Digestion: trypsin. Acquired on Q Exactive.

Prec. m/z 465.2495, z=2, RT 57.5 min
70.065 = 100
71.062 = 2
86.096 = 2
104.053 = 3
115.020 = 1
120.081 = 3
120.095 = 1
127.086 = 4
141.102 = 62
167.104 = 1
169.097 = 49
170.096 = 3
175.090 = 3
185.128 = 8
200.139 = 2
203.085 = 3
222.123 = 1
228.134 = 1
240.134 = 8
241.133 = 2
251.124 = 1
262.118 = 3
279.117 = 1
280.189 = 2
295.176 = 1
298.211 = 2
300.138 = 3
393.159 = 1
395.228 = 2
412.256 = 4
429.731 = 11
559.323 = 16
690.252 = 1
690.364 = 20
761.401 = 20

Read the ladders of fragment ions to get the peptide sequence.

Precursor m/z 465.2495 at 2+ works out to 928.484 Da neutral mass.

y series, C-terminal end first, starting from the mass of water plus a proton (19.018):
y1 185.128: +166.110 = R(+10.01)
y2 298.211: +113.083 = L/I
y3 412.256: +114.045 = N
y4 559.323: +147.067 = F
y5 690.364: +131.041 = M
y6 761.401: +71.037 = A
Subtracting the last y ion from MH+: 168.09 = a gap that may be A + P (this step gives no order)

Starting from a proton (1.007), the b series reads from the N-terminus:
b2 169.097: +168.090 = a gap that may be A + P (this step gives no order)
b3 240.134: +71.037 = A

That gives [gap 168.090]AMFNLR(+10.01); these steps do not settle the rest. I and L are not distinguished.

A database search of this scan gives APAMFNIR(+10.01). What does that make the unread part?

- AP: calculated 168.090, observed 168.090
Total: 928.483 Da calculated, 928.484 Da from the precursor.

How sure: confident, 99%
Peak identities: 70.07 immonium P; 86.10 immonium L/I; 104.05 immonium M; 120.08 immonium F; 141.10 a2; 169.10 b2; 175.09 internal AM-CO; 185.13 y1; 200.14 internal NI-CO; 203.09 internal AM; 222.12 b3-H2O; 228.13 internal NI; 240.13 b3; 251.12 internal MF-CO; 262.12 internal FN; 279.12 internal MF; 298.21 y2; 300.14 internal PAM; 393.16 internal MFN; 395.23 y3-NH3; 412.26 y3; 429.73 y7^2+; 559.32 y4; 690.36 y5; 761.40 y6